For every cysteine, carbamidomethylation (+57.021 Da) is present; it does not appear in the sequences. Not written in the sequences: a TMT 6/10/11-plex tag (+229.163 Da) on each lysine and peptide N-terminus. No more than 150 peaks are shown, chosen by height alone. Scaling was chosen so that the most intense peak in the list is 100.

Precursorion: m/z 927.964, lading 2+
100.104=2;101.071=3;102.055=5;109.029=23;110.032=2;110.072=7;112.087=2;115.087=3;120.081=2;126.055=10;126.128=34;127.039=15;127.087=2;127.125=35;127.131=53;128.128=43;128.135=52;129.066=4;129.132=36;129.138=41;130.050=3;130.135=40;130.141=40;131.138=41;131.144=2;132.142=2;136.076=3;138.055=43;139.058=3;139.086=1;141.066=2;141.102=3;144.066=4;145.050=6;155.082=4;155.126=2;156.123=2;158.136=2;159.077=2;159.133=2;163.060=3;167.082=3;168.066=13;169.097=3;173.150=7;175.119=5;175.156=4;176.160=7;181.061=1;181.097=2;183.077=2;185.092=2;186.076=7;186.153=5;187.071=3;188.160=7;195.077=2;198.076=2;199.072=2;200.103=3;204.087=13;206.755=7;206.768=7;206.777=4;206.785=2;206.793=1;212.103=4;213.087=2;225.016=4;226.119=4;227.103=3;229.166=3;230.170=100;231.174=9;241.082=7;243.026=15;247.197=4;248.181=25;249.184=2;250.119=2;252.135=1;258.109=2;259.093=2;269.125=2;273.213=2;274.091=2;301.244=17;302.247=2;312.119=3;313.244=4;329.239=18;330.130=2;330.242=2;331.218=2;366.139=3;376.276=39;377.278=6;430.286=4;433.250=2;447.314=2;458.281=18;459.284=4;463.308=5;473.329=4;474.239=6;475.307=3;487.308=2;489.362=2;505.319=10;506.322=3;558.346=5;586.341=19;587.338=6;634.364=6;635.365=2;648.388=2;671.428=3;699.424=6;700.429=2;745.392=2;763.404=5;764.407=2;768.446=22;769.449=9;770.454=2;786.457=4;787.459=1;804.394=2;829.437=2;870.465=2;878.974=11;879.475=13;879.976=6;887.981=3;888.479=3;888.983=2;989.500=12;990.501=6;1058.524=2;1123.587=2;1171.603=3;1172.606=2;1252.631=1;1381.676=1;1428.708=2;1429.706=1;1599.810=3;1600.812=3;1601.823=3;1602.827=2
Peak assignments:
- y1, 376.276
- y2, 505.319
- y3, 634.364
- y4, 763.404
- y6, 989.500
- b1, 329.239
- b2, 458.281
- b3, 586.341
- b4, 699.424
- y2-H2O, 487.308
- y4-H2O, 745.392
- y7-H3PO4, 1058.524
- y8-H3PO4, 1171.603
- y10-H3PO4, 1428.708
- b5-H3PO4, 768.446
- b8-H3PO4, 1123.587
- b9-H3PO4, 1252.631
- b10-H3PO4, 1381.676
- a1, 301.244
- a2, 430.286
- a3, 558.346
- a4, 671.428
- precursor-H3PO4 2+, 878.974
- Imm-Q, 101.071
- Imm-E, 102.055
- tag ion, 230.170
- reporter ion, 126.128
- reporter ion, 127.125
- reporter ion, 127.131
- reporter ion, 128.128
- reporter ion, 128.135
- reporter ion, 129.132
- reporter ion, 129.138
- reporter ion, 130.135
- reporter ion, 130.141
- reporter ion, 131.138
- reporter ion, 131.144
- reporter ion isotope, 132.142
- tag ion isotope, 231.174
- a1 isotope, 302.247
- b1 isotope, 330.242
- y1 isotope, 377.278
- b2 isotope, 459.284
- y2 isotope, 506.322
- b3 isotope, 587.338
- y3 isotope, 635.365
- b4 isotope, 700.429
- y4 isotope, 764.407
- b5-H3PO4 isotope, 769.449
- b5-H3PO4 2nd isotope, 770.454
- precursor-H3PO4 2+ isotope, 879.475
- precursor-H3PO4 2+ 2nd isotope, 879.976
- y6 isotope, 990.501
- y8-H3PO4 isotope, 1172.606
- y10-H3PO4 isotope, 1429.706
Sequences that fit:
1. VEQLS[+79.9663]PEEEEK (prob. 99%)
Modified residues: phosphorylation on S5
Elemental formula: C71[13C]8H130N15[15N]2O31P
Explained intensity: 66%
Backbone bonds with an ion: 9 of 10
From protein: Protein c-Fos (FOS, P01100)
Measured neutral mass: 1853.913 Da
Order not shown by the fragments: P6-E7

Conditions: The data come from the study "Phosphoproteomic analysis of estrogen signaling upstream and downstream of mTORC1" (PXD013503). The sample analysed here came from Homo sapiens. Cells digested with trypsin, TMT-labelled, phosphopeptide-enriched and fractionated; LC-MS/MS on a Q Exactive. Sample details: strain: MCF-7; material: cells; mixed conditions: estrogen; estrogen plus rapamycin. Mass spectrometer: Q Exactive.